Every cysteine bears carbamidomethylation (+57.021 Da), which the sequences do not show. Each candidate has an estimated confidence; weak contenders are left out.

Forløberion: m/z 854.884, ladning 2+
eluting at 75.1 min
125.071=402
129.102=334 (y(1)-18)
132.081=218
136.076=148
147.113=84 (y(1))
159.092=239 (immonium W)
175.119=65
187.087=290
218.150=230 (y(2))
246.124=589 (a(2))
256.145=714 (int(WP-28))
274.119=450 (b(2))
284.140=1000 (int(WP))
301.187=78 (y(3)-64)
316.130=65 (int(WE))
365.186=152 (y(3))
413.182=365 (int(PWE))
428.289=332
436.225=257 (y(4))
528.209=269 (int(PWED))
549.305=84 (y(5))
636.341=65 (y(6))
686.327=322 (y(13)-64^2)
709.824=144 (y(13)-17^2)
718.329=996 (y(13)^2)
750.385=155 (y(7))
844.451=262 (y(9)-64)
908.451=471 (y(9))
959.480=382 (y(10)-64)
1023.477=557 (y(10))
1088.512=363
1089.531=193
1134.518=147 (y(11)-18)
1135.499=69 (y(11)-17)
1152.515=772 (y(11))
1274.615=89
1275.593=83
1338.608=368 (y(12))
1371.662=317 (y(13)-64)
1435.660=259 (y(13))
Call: SWPWEDGTNSLAM[+15.9949]AK, 99%
Molecular formula: C75H109N19O25S; Calculated monoisotopic mass: 1707.7563 Da; Bonds covered: 12 of 14; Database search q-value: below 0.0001

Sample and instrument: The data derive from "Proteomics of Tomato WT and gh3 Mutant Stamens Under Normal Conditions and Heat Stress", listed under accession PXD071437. Organism(s): Solanum lycopersicum. Sample details: strain: Micro-Tom; material: stamens from 10 mm floral buds. Digestion enzyme: trypsin. Measured on Q Exactive.